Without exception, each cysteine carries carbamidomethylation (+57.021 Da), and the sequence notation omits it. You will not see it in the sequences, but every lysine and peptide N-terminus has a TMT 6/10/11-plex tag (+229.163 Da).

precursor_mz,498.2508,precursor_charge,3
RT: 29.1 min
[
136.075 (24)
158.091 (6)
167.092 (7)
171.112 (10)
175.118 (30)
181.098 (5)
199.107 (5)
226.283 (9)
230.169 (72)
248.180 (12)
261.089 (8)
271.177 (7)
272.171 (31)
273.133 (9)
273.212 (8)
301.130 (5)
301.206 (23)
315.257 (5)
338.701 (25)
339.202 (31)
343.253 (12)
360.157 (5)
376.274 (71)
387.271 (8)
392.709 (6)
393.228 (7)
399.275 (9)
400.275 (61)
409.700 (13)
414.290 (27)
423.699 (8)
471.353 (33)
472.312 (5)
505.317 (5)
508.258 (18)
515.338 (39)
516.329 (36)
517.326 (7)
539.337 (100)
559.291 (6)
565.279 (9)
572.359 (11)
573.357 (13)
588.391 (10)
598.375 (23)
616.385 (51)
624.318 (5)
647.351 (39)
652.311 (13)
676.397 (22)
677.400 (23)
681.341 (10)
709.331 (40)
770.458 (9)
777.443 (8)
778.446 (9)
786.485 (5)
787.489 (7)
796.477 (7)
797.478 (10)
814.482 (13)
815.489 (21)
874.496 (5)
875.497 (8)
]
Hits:
* YDGSGHMEVLR (0.99)
Modified residues: only the fixed ones
Formula: C61[13C]4H102N17[15N]O20S
Explained intensity: 26%
Cleavages seen: 8 of 10
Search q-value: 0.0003
Source protein: Prolow-density lipoprotein receptor-related protein 1 (LRP1, Q07954)
Protein's organism: Homo sapiens
Neutral mass: 1491.731 Da
Order taken from the database: M7-E8, V9-L10
Matched peaks:
[
136.075 (24) immonium Y
158.091 (6) y1-17
167.092 (7) n/a
171.112 (10) n/a
175.118 (30) y1
181.098 (5) n/a
199.107 (5) n/a
226.283 (9) n/a
230.169 (72) cleaved tag
248.180 (12) n/a
261.089 (8) n/a
271.177 (7) y2-17
272.171 (31) n/a
273.133 (9) n/a
273.212 (8) n/a
301.130 (5) n/a
301.206 (23) n/a
315.257 (5) n/a
338.701 (25) n/a
339.202 (31) n/a
343.253 (12) n/a
360.157 (5) n/a
376.274 (71) n/a
387.271 (8) y3
392.709 (6) y6(2+)
393.228 (7) b1
399.275 (9) n/a
400.275 (61) n/a
409.700 (13) n/a
414.290 (27) n/a
423.699 (8) b6(2+)
471.353 (33) n/a
472.312 (5) n/a
505.317 (5) n/a
508.258 (18) b2
515.338 (39) n/a
516.329 (36) n/a
517.326 (7) n/a
539.337 (100) n/a
559.291 (6) n/a
565.279 (9) b3
572.359 (11) n/a
573.357 (13) n/a
588.391 (10) n/a
598.375 (23) n/a
616.385 (51) n/a
624.318 (5) a4
647.351 (39) y5
652.311 (13) b4
676.397 (22) n/a
677.400 (23) n/a
681.341 (10) a5
709.331 (40) b5
770.458 (9) n/a
777.443 (8) n/a
778.446 (9) n/a
786.485 (5) n/a
787.489 (7) n/a
796.477 (7) n/a
797.478 (10) n/a
814.482 (13) n/a
815.489 (21) n/a
874.496 (5) n/a
875.497 (8) n/a
]

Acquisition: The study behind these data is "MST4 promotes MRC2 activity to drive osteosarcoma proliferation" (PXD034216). Material from Homo sapiens was analysed. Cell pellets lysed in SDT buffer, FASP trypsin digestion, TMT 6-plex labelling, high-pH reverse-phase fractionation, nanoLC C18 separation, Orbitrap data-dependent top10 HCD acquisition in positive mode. The sample: strain: SaOS-2; material: osteosarcoma cells; tmt mix: MST4 overexpression and empty vector control, three replicates each. Peptides were produced with trypsin as the protease. MS instrument: Orbitrap Fusion | fragmentation: HCD.